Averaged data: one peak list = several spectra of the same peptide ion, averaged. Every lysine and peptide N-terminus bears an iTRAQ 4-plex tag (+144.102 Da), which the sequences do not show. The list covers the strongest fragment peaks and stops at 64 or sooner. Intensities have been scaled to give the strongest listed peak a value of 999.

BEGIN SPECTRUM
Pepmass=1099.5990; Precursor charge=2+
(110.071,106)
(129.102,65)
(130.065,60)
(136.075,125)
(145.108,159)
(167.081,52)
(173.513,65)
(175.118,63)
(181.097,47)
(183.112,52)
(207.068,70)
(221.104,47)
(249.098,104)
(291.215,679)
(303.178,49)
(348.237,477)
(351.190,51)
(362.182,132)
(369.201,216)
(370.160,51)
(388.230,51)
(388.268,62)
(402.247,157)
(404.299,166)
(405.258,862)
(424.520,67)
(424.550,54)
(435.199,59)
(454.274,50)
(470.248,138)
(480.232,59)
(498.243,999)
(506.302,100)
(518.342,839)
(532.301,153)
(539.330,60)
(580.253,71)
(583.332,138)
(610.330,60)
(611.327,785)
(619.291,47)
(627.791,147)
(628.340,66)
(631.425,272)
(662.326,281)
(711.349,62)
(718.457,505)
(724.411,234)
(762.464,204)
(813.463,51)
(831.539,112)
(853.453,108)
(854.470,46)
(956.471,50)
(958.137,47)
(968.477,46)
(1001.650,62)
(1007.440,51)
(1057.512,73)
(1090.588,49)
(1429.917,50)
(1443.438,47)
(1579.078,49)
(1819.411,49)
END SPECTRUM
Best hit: SHEIIEDDNGLISILGGK - 99%
Modifications: only the fixed ones; Formula: C90[13C]6H160N24[15N]2O32; Theoretical neutral mass: 2197.1834 Da; Order not fixed by the main ion series: S1-H2, D8-N9
Assigned peaks:
- 291.22: y1
- 348.24: y2
- 405.26: y3
- 518.34: y4
- 631.43: y5
- 718.46: y6
- 831.54: y7
- 1001.65: y9
- 369.20: b2
- 498.24: b3
- 611.33: b4
- 724.41: b5
- 853.45: b6
- 968.48: b7
- 627.79: b10 2+
- 388.23: y3-NH3
- 351.19: b2-H2O
- 480.23: b3-H2O
- 470.25: a3
- 583.33: a4
- 1090.59: precursor-H2O 2+
- 110.07: imm. H
- 145.11: cleaved tag
- 854.47: b6 M+1

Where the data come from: Sampled organism(s): Plasmodium falciparum. The experiment used HCD for fragmentation.